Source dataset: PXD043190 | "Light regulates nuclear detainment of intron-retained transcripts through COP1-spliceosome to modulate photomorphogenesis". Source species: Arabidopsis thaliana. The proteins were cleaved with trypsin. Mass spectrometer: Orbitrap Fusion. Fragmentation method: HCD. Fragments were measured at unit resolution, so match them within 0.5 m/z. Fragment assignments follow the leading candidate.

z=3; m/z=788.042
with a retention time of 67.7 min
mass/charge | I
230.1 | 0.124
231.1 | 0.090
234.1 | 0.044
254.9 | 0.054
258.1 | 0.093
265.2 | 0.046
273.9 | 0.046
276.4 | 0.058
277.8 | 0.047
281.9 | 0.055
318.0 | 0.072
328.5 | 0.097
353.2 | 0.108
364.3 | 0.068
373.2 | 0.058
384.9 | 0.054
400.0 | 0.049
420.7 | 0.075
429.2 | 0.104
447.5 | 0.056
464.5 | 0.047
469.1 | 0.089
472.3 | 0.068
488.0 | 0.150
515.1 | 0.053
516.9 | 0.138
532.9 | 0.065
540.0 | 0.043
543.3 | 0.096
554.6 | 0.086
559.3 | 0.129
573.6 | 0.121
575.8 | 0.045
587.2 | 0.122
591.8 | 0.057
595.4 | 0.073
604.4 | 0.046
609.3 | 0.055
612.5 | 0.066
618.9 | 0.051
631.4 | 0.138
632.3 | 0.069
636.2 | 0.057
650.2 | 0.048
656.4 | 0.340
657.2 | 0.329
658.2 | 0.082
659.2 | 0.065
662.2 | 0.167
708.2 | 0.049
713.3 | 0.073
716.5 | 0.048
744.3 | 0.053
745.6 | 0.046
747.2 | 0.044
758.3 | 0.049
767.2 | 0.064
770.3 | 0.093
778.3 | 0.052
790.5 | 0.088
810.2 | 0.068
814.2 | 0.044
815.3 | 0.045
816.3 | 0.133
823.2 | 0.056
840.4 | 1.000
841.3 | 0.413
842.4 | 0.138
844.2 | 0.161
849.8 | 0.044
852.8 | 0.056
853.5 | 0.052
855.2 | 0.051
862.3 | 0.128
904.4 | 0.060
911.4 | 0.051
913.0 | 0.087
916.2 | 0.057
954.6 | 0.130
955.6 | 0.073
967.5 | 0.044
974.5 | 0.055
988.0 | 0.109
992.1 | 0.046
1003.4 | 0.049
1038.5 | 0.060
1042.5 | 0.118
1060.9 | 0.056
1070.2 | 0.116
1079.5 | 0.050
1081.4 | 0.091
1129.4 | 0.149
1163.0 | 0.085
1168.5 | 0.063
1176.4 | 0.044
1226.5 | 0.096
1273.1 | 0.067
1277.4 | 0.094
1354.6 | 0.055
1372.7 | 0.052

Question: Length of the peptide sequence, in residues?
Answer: 23 residues long.

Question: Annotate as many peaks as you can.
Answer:
- 472.3: y4
- 559.3: y5
- 656.4: y6
- 840.4: y8
- 420.7: y8++
- 954.6: y9
- 230.1: b2
- 636.2: b6
- 778.3: b8
- 1079.5: b11
- 862.3: b9-NH3
- 974.5: b10-H2O
- 841.3: y8 13C
- 955.6: y9 13C

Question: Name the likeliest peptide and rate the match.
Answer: NDSDGFAATISDTLNPSPSSPLR
Match confidence: secure, 99%
Other contenders: none

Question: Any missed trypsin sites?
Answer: Zero.

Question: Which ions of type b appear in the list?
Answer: b2, b6, b8 and b11.

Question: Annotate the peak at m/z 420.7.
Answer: That peak, m/z 420.7, is y8++: the last 8 residues (PSPSSPLR), charge 2+.